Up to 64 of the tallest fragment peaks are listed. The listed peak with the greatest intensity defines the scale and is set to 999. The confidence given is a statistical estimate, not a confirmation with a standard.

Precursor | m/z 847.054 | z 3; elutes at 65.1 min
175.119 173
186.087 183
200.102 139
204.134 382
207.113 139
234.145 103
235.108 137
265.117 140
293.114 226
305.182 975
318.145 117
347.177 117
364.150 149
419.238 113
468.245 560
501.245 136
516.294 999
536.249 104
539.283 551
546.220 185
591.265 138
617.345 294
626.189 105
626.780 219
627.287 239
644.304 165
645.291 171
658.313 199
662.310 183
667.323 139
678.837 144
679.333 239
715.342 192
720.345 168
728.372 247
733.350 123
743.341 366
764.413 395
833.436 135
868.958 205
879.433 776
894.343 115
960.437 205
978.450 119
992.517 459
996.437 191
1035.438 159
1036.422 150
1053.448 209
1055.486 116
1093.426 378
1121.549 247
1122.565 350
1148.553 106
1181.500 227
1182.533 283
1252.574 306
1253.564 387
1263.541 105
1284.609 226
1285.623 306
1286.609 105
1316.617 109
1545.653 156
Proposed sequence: QAFTDVATGSLGQGLGAAC[Trioxidation]GM[Oxidation]AYTGK (good, 90%)
Elemental formula: C105H167N29O40S2
Calculated mass: 2538.1367 Da
Matched intensity: 36%
From protein: Transketolase (TKT, Q6B855)
Protein positions: 115-140
Observed mass: 2538.140 Da
Interpreted peaks: b2+ at 200.102 | y2+ at 204.134 | y3+ at 305.182 | b3+ at 347.177 | int. FTD at 364.150 | y4+ at 468.245 | y5+ at 539.283 | b5-NH3+ at 546.220 | b6-H2O+ at 644.304 | b6-NH3+ at 645.291 | b6+ at 662.310 | b7-H2O+ at 715.342 | b7+ at 733.350 | y7+ at 743.341 | y8+ at 894.343 | b10-H2O+ at 960.437 | b10+ at 978.450 | y10+ at 1036.422 | y11+ at 1093.426 | b12+ at 1148.553 | y13+ at 1263.541 | b14-NH3+ at 1316.617

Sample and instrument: The sample was sourced from Bos taurus. Proteins were proteolysed with trypsin. MS instrument: Q Exactive HF.